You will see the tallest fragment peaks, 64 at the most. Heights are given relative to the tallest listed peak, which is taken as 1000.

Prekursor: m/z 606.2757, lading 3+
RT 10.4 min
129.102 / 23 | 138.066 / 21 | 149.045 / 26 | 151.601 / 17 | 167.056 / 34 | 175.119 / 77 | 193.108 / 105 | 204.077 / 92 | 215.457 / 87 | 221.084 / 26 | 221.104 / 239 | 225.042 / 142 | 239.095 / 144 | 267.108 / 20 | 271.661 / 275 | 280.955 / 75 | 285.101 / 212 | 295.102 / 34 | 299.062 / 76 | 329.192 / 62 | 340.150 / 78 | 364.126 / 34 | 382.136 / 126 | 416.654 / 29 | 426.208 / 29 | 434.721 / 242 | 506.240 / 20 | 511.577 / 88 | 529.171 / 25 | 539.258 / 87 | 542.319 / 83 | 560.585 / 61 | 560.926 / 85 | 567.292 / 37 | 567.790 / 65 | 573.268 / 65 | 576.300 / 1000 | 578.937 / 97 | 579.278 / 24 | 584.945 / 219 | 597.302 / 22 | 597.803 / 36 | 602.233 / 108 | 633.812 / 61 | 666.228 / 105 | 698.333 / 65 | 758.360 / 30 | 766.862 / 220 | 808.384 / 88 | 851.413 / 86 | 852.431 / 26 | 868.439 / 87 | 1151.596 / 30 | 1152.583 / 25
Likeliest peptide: HM(ox)HEDPSVPNDGRPGR 0.99
Calculated monoisotopic mass: 1815.8071 Da
Error: -1.0 ppm
Intensity explained: 70%
Bond coverage: 9 of 15
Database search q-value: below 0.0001
From protein: Methionine aminopeptidase (map, Q0RJD0)
Neutral mass: 1815.805 Da
Matched peaks:
y_1 175.119
b_2-CH4SO 221.104
int. HE 267.108
y_5^2 271.661
b_2 285.101
y_3 329.192
int. HED-H2O 364.126
int. HED 382.136
b_7-H2O^2 416.654
y_8-NH3^2 426.208
y_8^2 434.721
y_14^3 511.577
int. M(ox)HED 529.171
y_5 542.319
y_15^3 560.585
y_11-H2O^2 567.292
y_11-NH3^2 567.790
y_11^2 576.300
precursor-CH4SO^3 584.945
b_5-CH4SO 602.233
y_12^2 633.812
b_5 666.228
y_13^2 698.333
y_14^2 766.862
y_8-NH3 851.413
y_8 868.439
y_11 1151.596

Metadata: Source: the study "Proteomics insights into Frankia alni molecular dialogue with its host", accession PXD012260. Sample source (organism): Frankia alni ACN14a. Recorded for this sample: strain: ACN14a. The protease used was trypsin. The instrument used was Q Exactive.